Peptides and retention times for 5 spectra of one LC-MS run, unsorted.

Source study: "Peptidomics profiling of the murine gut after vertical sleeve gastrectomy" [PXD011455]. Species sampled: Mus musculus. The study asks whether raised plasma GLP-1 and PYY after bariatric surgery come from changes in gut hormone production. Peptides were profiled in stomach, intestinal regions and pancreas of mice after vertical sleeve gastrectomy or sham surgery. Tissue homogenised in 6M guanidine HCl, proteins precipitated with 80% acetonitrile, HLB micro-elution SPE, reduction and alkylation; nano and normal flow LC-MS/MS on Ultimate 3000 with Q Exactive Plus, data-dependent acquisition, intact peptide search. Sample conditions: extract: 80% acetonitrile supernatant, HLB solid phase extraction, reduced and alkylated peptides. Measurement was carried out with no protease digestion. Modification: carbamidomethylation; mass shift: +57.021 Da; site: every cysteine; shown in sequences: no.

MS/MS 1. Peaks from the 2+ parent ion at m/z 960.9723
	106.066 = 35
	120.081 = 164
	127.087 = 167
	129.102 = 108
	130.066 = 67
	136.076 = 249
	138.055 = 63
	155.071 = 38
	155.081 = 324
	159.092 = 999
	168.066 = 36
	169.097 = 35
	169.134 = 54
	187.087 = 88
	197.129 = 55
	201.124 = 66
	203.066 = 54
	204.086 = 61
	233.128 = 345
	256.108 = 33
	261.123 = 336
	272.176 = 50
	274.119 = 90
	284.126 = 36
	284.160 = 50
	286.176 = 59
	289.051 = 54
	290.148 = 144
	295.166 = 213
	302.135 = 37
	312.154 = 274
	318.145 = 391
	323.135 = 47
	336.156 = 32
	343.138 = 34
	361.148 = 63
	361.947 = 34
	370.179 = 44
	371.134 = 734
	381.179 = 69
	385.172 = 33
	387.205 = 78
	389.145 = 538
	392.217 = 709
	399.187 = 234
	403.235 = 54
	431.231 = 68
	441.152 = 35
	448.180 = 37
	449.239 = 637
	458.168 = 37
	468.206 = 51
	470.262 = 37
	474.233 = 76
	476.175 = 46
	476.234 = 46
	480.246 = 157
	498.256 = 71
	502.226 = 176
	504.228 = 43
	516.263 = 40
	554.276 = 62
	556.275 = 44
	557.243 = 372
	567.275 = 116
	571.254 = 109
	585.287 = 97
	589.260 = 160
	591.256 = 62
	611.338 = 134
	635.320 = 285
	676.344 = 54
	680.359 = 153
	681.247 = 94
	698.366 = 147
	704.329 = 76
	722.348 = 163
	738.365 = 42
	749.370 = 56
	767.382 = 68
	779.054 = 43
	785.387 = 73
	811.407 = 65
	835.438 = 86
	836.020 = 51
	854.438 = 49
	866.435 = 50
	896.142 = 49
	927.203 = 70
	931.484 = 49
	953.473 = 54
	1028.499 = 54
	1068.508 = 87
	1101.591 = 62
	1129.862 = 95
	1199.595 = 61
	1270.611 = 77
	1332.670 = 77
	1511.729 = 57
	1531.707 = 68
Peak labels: int(GP-CO) at 127.09 | imm Y at 136.08 | int(GP) at 155.08 | imm W at 159.09 | int(PV-CO) at 169.13 | int(PV) at 197.13 | int(IS) at 201.12 | b2 at 203.07 | int(PY-CO) at 233.13 | int(SW-H2O) at 256.11 | int(PY) at 261.12 | int(SW) at 274.12 | int(VDS-H2O) at 284.13 | int(SPV) at 284.16 | y2 at 295.17 | int(VDS) at 302.14 | int(PVD) at 312.15 | int(GPY) at 318.15 | a3 at 361.15 | b3-H2O at 371.13 | int(SWI) at 387.21 | b3 at 389.15 | y3 at 392.22 | int(SPVD) at 399.19 | y4-H2O at 431.23 | y4 at 449.24 | a4 at 474.23 | int(PVDSV) at 498.26 | b4 at 502.23 | b5-H2O at 571.25 | b5 at 589.26 | int(PVDSVL) at 611.34 | y5 at 635.32 | y6-H2O at 704.33 | y6 at 722.35 | b7-H2O at 767.38 | b7 at 785.39 | y7 at 835.44 | b10-H2O at 1068.51 | b11 at 1199.60 | y12 at 1332.67 | b14-H2O at 1511.73
Ranking:
1. DSWISPVDSVLSWGPYL: 99%
Retention time: 93.9 min

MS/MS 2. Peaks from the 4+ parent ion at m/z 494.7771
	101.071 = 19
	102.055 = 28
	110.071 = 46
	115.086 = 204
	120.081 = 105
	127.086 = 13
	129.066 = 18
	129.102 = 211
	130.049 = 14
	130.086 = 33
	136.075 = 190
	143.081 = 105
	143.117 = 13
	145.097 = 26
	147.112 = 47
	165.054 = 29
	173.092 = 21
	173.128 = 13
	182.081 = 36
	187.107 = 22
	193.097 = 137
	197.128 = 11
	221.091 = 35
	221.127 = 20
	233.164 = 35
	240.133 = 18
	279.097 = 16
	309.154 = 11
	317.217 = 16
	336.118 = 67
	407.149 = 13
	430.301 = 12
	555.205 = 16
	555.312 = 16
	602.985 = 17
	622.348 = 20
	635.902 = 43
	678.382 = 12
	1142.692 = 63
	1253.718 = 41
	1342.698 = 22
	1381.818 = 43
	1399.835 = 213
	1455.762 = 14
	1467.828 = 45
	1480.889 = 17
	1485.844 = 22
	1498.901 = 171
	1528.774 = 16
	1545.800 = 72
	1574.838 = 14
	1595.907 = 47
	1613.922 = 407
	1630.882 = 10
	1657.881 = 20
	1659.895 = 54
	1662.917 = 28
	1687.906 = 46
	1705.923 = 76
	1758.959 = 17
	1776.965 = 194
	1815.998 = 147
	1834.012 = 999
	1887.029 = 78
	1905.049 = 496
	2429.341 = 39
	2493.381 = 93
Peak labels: int(AG-CO) at 101.07 | imm E at 102.06 | a2 at 115.09 | int(AG) at 129.07 | y1-H2O at 129.10 | y1-NH3 at 130.09 | imm Y at 136.08 | b2 at 143.08 | y1 at 147.11 | int(GY-CO) at 193.10 | int(GY) at 221.09 | int(YD) at 279.10 | y3 at 317.22 | int(GYD) at 336.12 | y4 at 430.30 | y11^2 at 635.90 | y10 at 1142.69 | y12-H2O at 1381.82 | y12 at 1399.84 | y13-H2O at 1480.89 | y13 at 1498.90 | b14-H2O at 1528.77 | y14-H2O at 1595.91 | y14 at 1613.92 | y16-H2O at 1816.00 | y16 at 1834.01 | y17-H2O at 1887.03 | y17 at 1905.05
Ranking:
1. AAGYDVEKNNSRIKLGLK: 99%
Retention time: 33.8 min

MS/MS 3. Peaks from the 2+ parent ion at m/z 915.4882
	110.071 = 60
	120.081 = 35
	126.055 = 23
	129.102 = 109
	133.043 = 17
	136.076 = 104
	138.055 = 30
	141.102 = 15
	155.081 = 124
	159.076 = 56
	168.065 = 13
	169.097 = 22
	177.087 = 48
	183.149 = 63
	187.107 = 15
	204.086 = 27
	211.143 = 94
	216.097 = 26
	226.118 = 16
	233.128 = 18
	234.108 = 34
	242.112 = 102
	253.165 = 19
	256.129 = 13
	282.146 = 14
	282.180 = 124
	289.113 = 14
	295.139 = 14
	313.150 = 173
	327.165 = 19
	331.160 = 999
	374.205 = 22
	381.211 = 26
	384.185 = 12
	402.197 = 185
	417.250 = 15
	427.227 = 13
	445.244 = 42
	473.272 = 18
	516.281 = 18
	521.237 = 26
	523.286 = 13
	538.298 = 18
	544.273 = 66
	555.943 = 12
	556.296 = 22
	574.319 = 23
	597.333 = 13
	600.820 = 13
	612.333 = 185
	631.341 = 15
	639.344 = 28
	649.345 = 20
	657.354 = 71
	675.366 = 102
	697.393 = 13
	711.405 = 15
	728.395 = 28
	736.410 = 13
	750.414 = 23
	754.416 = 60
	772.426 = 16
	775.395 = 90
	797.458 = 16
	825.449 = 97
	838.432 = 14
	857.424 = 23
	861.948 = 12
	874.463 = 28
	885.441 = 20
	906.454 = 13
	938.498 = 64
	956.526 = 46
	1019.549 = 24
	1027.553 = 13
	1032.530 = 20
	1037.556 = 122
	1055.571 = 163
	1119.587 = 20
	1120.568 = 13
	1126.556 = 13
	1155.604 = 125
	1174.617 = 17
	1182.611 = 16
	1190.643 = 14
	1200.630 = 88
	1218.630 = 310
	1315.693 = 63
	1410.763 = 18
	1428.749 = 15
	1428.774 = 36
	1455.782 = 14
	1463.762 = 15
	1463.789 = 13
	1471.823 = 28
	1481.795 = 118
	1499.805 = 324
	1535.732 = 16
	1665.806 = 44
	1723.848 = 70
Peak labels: imm Y at 136.08 | int(PG) at 155.08 | y2-H2O at 159.08 | b2-H2O at 169.10 | y2 at 177.09 | int(PL-CO) at 183.15 | b2 at 187.11 | int(PL) at 211.14 | y3-H2O at 216.10 | int(APG) at 226.12 | y3 at 234.11 | int(PGS) at 242.11 | b3-H2O at 256.13 | int(PPS) at 282.15 | int(PLA) at 282.18 | y4-H2O at 313.15 | b4-H2O at 327.17 | y4 at 331.16 | int(YPL) at 374.21 | int(PPSV) at 381.21 | y5-H2O at 384.19 | y5 at 402.20 | int(YPLA) at 445.24 | b5 at 473.27 | int(PLAPGS) at 523.29 | int(PPSVY) at 544.27 | b6 at 574.32 | b12-H2O^2 at 600.82 | y7 at 612.33 | b13-H2O^2 at 649.35 | b7-H2O at 657.35 | b7 at 675.37 | b15^2 at 750.41 | b8-H2O at 754.42 | b8 at 772.43 | y8 at 775.40 | b18-H2O^2 at 861.95 | y9 at 874.46 | b10-H2O at 938.50 | b11-H2O at 1037.56 | b11 at 1055.57 | y12 at 1155.60 | a12 at 1190.64 | b12-H2O at 1200.63 | b12 at 1218.63 | b13 at 1315.69 | b14-H2O at 1410.76 | b14 at 1428.77 | b15-H2O at 1481.80 | b15 at 1499.81
Ranking:
1. VSSAKTTPPSVYPLAPGSA: 99%
Retention time: 45.2 min

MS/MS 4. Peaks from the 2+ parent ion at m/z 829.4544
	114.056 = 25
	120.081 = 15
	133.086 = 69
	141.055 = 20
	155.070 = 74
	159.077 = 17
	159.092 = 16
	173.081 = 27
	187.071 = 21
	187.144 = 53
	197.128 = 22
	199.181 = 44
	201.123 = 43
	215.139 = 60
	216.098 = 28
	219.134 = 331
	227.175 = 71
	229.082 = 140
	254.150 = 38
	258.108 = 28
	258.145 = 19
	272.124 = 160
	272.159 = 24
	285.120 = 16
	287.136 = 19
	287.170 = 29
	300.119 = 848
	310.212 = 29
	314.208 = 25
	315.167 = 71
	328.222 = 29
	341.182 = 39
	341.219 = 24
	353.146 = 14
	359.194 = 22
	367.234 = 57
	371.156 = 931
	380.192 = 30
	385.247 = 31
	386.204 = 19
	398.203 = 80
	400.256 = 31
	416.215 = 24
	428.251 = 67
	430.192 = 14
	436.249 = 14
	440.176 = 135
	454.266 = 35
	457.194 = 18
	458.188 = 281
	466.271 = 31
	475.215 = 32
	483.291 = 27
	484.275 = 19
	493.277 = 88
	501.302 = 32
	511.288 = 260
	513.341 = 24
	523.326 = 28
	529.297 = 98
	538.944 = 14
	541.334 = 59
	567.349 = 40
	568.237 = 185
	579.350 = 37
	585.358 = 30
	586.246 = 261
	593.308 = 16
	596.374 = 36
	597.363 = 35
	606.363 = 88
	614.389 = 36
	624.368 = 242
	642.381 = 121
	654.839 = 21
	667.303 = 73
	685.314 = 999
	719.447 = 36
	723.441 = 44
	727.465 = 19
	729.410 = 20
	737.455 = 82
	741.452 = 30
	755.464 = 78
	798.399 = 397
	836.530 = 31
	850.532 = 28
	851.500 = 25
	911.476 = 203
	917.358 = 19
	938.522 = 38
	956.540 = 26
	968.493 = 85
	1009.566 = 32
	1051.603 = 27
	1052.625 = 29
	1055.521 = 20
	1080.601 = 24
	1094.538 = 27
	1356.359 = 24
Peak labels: b1 at 114.06 | int(AS) at 159.08 | int(DA) at 187.07 | int(LT-CO) at 187.14 | int(LT-H2O) at 197.13 | int(LL-CO) at 199.18 | y2-H2O at 201.12 | int(LT) at 215.14 | int(SQ) at 216.10 | y2 at 219.13 | int(LL) at 227.18 | b2 at 229.08 | int(GLT-H2O) at 254.15 | int(DAA) at 258.11 | int(LGS) at 258.15 | a3 at 272.12 | int(GLT) at 272.16 | int(ASQ) at 287.14 | b3 at 300.12 | int(LTI-H2O) at 310.21 | y3-H2O at 314.21 | int(SQV) at 315.17 | int(LTI) at 328.22 | int(QVL) at 341.22 | b4-H2O at 353.15 | int(SGLT) at 359.19 | b4 at 371.16 | int(GLTI) at 385.25 | int(ASQV) at 386.20 | int(SQVL) at 428.25 | a5 at 430.19 | b5-H2O at 440.18 | b5 at 458.19 | b6-H2O at 568.24 | y6-H2O at 585.36 | b6 at 586.25 | b7-H2O at 667.30 | b7 at 685.31 | y8-H2O at 729.41 | b8 at 798.40 | b9 at 911.48 | b12-H2O at 1094.54
Ranking:
1. (ac)-ADAASQVLLGSGLTILS: 99%
Retention time: 94.4 min

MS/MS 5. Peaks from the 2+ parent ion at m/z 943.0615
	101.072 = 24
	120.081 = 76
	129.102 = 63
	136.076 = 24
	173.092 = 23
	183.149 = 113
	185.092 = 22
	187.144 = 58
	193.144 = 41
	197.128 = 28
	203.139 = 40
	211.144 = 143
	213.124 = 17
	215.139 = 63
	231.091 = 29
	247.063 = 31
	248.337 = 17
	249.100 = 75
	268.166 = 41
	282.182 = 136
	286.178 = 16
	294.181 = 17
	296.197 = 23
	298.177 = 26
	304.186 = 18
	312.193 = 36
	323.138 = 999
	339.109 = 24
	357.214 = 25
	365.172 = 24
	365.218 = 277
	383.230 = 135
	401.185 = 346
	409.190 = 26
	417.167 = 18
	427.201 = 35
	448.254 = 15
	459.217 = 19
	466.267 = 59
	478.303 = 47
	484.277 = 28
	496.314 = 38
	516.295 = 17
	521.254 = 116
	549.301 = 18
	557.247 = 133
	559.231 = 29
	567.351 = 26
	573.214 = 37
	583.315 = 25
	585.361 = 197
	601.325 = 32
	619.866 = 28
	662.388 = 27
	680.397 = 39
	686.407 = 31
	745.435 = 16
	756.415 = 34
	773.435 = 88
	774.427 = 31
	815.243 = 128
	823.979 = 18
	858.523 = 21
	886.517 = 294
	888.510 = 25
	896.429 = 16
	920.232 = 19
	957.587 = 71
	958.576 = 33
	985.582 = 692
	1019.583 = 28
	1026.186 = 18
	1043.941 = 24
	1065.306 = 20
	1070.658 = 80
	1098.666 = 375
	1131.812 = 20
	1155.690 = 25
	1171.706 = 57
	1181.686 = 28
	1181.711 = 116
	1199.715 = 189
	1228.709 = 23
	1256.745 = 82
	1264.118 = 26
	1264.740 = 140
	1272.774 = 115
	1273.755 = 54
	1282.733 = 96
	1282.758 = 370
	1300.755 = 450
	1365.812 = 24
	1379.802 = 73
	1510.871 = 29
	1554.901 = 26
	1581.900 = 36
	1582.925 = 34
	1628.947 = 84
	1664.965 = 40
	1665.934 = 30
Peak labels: imm F at 120.08 | y2 at 203.14 | b2 at 213.12 | int(PLA) at 282.18 | y3-H2O at 286.18 | int(TPL-H2O) at 294.18 | y3 at 304.19 | int(TPL) at 312.19 | y4-H2O at 357.21 | int(TPLA) at 383.23 | int(PLATL) at 496.31 | b4 at 516.30 | y6-H2O at 567.35 | y6 at 585.36 | y7 at 686.41 | a7 at 745.44 | b7-NH3 at 756.42 | b7 at 773.44 | a8 at 858.52 | b8 at 886.52 | a9 at 957.59 | b9 at 985.58 | b10 at 1098.67 | b11-H2O at 1181.71 | b11 at 1199.72 | a12 at 1272.77 | b12-H2O at 1282.76 | b12 at 1300.76 | b13-H2O at 1379.80 | b16-H2O at 1664.97 | b16-NH3 at 1665.93
Ranking:
1. (ac)-AVFRSGLLVLTTPLATLA: 99%
Retention time: 92.6 min